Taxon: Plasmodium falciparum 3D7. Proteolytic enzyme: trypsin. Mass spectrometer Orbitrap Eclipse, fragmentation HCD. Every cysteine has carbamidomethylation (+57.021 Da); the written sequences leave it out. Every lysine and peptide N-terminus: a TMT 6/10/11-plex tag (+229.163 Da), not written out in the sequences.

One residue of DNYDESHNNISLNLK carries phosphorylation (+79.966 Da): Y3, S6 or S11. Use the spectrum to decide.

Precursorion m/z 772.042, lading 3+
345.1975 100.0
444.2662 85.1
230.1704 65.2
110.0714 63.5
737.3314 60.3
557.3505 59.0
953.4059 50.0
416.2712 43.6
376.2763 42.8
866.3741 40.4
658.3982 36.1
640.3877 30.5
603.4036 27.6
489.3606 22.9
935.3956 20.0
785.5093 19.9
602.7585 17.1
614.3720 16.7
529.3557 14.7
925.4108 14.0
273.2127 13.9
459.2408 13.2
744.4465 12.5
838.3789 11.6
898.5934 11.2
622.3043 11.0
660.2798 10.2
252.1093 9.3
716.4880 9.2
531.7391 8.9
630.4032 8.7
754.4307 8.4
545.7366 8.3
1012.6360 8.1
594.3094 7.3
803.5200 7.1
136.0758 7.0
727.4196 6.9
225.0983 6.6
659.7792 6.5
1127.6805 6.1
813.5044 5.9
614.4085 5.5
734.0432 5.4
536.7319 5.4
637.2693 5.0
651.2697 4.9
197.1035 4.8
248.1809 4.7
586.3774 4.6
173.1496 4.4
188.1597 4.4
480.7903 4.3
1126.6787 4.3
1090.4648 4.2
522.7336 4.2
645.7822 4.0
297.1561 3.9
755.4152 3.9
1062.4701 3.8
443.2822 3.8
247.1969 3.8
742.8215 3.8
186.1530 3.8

A fit to b7(2+) at 545.7366, b8(2+) at 602.7585 and b6 at 953.4059 is obtained with S11 and not with S6. Agreement with b4 at 737.3314, b5 at 866.3741 and b6 at 953.4059 is found for S11 but not for Y3. The modified site is S11, giving DNYDESHNNIS[Phospho]LNLK.

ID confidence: 0.99
Fragment ions: 110.07 (Imm-H) | 136.08 (Imm-Y) | 197.10 (int(SH-28)) | 225.10 (int(SH)) | 230.17 (cleaved tag) | 252.11 (int(HN)) | 345.20 (b1) | 376.28 (y1) | 459.24 (b2) | 489.36 (y2) | 536.73 (b7-18(2+)) | 545.74 (b7(2+)) | 586.38 (y3-17) | 594.31 (a3) | 602.76 (b8(2+)) | 603.40 (y3) | 622.30 (b3) | 651.27 (b9-17(2+)) | 659.78 (b9(2+)) | 660.28 (b9(2+)+i) | 716.49 (y4) | 737.33 (b4) | 785.51 (y5-98) | 838.38 (a5) | 866.37 (b5) | 898.59 (y6-98) | 925.41 (a6) | 935.40 (b6-18) | 953.41 (b6) | 1012.64 (y7-98) | 1062.47 (a7) | 1090.46 (b7) | 1126.68 (y8-98)